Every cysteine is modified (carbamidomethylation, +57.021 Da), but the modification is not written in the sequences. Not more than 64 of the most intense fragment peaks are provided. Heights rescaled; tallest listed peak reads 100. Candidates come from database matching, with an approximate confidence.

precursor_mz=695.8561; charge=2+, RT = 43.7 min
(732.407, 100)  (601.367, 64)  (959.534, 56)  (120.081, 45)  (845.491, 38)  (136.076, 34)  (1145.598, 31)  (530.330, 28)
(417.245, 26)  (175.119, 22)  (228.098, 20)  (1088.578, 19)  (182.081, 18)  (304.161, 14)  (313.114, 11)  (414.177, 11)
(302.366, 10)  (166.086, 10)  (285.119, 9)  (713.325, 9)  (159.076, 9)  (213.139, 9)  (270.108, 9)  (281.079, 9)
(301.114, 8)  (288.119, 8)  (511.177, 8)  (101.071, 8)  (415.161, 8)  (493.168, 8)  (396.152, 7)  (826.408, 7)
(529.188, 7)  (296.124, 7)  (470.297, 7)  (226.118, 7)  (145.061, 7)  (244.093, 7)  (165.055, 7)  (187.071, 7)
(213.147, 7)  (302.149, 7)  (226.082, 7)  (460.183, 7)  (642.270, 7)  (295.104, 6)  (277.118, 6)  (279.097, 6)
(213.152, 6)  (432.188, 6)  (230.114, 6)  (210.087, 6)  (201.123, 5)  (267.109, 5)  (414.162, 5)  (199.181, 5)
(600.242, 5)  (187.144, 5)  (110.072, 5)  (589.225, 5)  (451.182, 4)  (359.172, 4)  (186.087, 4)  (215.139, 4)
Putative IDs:
  GSTGENLMALLER	99%
Elemental formula: C57H99N17O21S; Monoisotopic mass: 1389.6922 Da; Mass error: +3.9 ppm; Matched intensity: 60%; Bond coverage: 11 of 12; Protein match: Small ribosomal subunit protein uS4 (rpsD, Q5ZYL9); Location: 84-96; Species: Legionella pneumophila; Order not fixed by the main ion series: G1-S2
What each peak is: {"y6": 732.407, "y5": 601.367, "y8": 959.534, "y7": 845.491, "y10": 1145.598, "y4": 530.330, "y3": 417.245, "y1": 175.119, "b3-18": 228.098, "y9": 1088.578, "y2": 304.161, "b4-18": 285.119, "internal-TG": 159.076, "internal-TGE-18": 270.108, "internal-GEN": 301.114, "internal-TGE": 288.119, "b6-17": 529.188, "b2": 145.061, "internal-EN": 244.093, "internal-GE": 187.071, "internal-EN-18": 226.082, "b7-17": 642.270, "b5-18": 414.162, "internal-NLM": 359.172}

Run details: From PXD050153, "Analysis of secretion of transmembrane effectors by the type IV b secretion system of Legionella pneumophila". organism=Legionella pneumophila. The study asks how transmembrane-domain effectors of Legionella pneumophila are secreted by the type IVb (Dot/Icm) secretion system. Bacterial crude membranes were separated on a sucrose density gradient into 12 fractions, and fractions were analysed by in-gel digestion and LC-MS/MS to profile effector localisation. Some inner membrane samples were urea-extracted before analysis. Digestion: trypsin. The fragmentation method was HCD, and the measurements were made on Q Exactive.